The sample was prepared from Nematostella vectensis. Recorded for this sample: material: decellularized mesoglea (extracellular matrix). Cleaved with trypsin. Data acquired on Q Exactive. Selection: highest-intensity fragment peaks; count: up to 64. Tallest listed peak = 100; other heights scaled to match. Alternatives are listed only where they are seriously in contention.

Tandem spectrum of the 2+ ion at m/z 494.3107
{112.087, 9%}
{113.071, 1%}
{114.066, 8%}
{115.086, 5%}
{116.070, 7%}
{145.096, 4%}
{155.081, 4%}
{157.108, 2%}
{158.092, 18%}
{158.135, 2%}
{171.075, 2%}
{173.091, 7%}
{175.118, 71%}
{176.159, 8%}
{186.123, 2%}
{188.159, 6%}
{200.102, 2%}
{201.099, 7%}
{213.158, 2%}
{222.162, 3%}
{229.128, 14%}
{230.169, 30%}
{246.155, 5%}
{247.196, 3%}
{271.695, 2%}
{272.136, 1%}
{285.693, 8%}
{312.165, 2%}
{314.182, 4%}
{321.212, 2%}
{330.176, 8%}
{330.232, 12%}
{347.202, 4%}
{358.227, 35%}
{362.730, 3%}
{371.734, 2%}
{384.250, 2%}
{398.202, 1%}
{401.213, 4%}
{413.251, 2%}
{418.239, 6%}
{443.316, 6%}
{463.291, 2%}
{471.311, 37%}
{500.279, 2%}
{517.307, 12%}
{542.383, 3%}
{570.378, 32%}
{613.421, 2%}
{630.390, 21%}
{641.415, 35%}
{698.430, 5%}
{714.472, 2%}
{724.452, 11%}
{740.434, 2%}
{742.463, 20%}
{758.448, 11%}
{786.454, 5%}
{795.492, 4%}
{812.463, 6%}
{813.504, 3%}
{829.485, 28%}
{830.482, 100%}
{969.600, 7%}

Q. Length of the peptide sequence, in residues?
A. It has 7 residues.

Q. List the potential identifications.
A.
1. [TMT6plex]-QIVATAR (confident)

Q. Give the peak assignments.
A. R-NH3 immonium (112.087); int. AT-CO (145.096); int. AT-H2O (155.081); y1-H2O (157.108); y1-NH3 (158.092); int. AT (173.091); y1 (175.118); int. IV (213.158); y2-NH3 (229.128); tag ion (230.169); y2 (246.155); y3-NH3 (330.176); a1 (330.232); y3 (347.202); b1 (358.227); y4-NH3 (401.213); y4 (418.239); a2 (443.316); b2 (471.311); y5-NH3 (500.279); y5 (517.307); a3 (542.383); b3 (570.378); a4 (613.421); y6 (630.390); b4 (641.415); a5 (714.472); b5-H2O (724.452); b5 (742.463); b6-H2O (795.492); b6 (813.504)

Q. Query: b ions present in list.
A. b1, b2, b3, b4, b5 and b6.

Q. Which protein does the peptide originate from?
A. Proteasome subunit alpha type (NEMVEDRAFT_v1g235516, A7SIA2), residues 87 to 93.

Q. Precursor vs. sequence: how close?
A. The theoretical value, m/z 494.3111, yields a relative error of -0.7 ppm.

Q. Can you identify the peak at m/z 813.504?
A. That's b6 at m/z 813.504, in other words the first 6 residues (QIVATA), charge 1+.